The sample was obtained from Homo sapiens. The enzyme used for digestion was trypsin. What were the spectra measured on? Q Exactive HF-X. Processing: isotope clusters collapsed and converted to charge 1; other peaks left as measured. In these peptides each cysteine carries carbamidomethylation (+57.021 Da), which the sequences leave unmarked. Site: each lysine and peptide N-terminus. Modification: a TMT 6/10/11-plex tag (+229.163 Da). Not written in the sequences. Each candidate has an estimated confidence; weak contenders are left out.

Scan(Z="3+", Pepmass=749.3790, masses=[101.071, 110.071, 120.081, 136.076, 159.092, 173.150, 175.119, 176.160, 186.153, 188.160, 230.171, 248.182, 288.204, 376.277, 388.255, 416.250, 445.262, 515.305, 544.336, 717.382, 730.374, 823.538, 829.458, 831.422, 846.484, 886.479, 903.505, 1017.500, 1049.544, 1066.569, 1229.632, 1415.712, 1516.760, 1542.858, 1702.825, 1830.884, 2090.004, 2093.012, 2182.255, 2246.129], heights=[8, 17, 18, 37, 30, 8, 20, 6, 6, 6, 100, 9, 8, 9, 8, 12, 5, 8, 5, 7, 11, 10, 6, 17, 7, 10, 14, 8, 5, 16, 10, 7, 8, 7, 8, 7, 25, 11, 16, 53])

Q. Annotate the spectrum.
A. 101.071 (immonium Q); 136.076 (immonium Y); 159.092 (immonium W); 175.119 (y1); 230.171 (intact tag); 388.255 (a1); 416.250 (b1); 730.374 (b4); 829.458 (y5-NH3); 831.422 (b5); 846.484 (y5); 886.479 (y6-NH3); 903.505 (y6); 1017.500 (b6); 1049.544 (y7-NH3); 1066.569 (y7); 1229.632 (y8); 1415.712 (y9); 1516.760 (y10); 1702.825 (y12); 1830.884 (y13); 2246.129 (parent)

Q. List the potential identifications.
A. WQGETWYYGPCGKR
Reliability: 99%

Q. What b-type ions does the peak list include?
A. b1, b4, b5 and b6.

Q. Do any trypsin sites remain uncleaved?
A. 1 in total, after K13.

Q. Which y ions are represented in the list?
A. y1, y5, y6, y7, y8, y9, y10, y12 and y13.

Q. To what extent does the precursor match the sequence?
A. m/z calculated: 749.3788. Resulting error: +0.3 ppm.